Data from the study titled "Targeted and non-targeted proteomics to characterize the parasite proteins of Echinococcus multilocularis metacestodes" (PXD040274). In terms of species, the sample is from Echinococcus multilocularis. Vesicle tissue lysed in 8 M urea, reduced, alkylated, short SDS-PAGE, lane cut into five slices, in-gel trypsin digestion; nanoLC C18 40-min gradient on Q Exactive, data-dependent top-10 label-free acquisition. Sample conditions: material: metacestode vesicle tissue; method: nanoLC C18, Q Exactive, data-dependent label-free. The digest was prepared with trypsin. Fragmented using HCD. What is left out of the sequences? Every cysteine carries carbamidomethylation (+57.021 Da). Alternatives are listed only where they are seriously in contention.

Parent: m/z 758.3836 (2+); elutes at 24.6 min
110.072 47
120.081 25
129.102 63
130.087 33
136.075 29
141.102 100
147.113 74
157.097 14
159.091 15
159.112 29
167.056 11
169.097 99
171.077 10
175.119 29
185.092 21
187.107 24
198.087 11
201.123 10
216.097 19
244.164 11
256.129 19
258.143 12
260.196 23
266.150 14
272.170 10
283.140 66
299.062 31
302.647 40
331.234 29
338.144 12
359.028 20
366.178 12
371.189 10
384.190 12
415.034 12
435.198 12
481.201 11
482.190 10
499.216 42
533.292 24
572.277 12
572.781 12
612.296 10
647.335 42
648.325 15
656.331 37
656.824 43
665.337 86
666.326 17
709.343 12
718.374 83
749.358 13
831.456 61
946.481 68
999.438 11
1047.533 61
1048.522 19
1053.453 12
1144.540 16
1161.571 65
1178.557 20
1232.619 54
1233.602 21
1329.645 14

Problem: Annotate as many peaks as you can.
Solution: 147.113: y1 | 260.196: y2 | 331.234: y3 | 533.292: y5 | 647.335: y6 | 718.374: y7 | 831.456: y8 | 946.481: y9 | 1047.533: y10 | 1161.571: y11 | 1232.619: y12 | 665.337: y13^2 | 187.107: b2 | 129.102: y1-H2O | 130.087: y1-NH3 | 1144.540: y11-NH3 | 572.277: y11-H2O^2 | 572.781: y11-NH3^2 | 656.331: y13-H2O^2 | 656.824: y13-NH3^2 | 169.097: b2-H2O | 266.150: b3-H2O | 159.112: a2 | 157.097: int(SP-CO) | 185.092: int(SP) | 198.087: int(NT-H2O) | 216.097: int(NT) | 256.129: int(SPA) | 283.140: int(PAN) | 384.190: int(PANT) | 499.216: int(PANTD) | 612.296: int(PANTDL)

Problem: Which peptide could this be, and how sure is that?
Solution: VSPANTDLANSDALK [99%]

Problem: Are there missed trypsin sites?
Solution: Count: 0.

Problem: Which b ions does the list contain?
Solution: b2.

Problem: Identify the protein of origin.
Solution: dynamin GTPase (EmuJ_000105900, A0A087VYT3), residues 175 to 189.

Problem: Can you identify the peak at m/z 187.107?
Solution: m/z 187.107 is labelled b2, which refers to the first 2 residues (VS), charge 1+.